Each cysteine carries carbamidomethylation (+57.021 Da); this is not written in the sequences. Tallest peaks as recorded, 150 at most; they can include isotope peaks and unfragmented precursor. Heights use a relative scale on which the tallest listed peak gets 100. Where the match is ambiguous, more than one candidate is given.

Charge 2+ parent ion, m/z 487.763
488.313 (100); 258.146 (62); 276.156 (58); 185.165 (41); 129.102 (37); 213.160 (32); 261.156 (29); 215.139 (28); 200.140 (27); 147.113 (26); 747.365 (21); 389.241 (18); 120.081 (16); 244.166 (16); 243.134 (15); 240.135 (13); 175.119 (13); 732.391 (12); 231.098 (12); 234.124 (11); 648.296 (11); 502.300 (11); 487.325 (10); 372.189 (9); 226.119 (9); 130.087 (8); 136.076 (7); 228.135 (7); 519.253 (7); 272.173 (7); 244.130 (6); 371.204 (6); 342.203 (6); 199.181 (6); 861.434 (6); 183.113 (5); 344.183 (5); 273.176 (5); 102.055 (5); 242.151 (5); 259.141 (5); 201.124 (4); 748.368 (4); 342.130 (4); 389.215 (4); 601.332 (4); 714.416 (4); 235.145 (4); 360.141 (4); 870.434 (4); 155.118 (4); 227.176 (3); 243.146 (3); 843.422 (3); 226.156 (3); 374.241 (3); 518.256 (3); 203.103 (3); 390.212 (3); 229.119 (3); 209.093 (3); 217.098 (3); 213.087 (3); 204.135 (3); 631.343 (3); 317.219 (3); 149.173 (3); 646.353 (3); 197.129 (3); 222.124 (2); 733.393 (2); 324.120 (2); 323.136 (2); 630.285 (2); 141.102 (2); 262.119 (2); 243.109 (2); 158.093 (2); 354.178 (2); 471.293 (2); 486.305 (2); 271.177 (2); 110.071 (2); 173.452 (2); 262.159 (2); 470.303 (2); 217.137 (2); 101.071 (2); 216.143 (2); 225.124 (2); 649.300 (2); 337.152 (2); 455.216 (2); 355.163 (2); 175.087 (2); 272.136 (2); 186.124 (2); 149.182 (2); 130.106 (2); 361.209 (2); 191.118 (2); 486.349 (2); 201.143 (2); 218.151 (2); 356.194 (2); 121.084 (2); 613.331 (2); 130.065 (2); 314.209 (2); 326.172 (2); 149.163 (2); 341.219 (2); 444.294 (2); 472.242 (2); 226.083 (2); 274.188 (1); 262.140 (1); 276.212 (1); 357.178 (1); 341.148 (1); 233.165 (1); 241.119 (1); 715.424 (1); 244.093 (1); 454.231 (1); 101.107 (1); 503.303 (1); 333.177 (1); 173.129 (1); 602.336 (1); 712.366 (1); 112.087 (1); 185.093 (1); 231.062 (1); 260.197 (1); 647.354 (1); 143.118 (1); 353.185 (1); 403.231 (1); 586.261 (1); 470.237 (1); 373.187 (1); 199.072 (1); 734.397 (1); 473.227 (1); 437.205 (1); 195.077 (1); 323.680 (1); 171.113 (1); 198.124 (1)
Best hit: IETELQNK
Match probability: 99%
PTMs: none
Molecular formula: C41H71N11O16
Calculated monoisotopic mass: 973.5080 Da
Matched intensity: 26%
Backbone bonds with an ion: 7 of 7
Protein match: Uncharacterized protein (HMPREF0397_0703, D5RBW8)
Location: 175-182
Marked peaks:
Q immonium 101.071
K immonium 101.107
E immonium 102.055
y_1-H2O 129.102
y_1-NH3 130.087
y_1-H2O isotope 130.106
y_1 147.113
a_2 215.139
a_2 isotope 216.143
b_2-H2O 225.124
b_2 243.134
y_2-H2O 243.146
y_2-NH3 244.130
y_2 261.156
y_2 isotope 262.159
b_3-H2O 326.172
internal ETE-H2O 342.130
b_3 344.183
internal LQN 356.194
internal ETE 360.141
y_3-H2O 371.204
y_3-NH3 372.189
y_3 389.215
b_4-H2O 455.216
internal TELQ 472.242
b_4 473.227
y_4 502.300
y_4 isotope 503.303
y_5-H2O 613.331
y_5 631.343
y_6 732.391
y_6 isotope 733.393
y_6 2nd isotope 734.397
y_7-H2O 843.422
y_7 861.434

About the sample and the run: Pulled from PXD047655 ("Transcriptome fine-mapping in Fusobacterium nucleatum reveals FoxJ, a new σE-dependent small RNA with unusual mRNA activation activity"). The origin of the sample is Fusobacterium nucleatum subsp. nucleatum ATCC 23726. The sample: strain: ATCC 23726; material: cells; genome: NZ_CP028109.1. Digestion of the proteins employed trypsin. Setup: Orbitrap Fusion, HCD.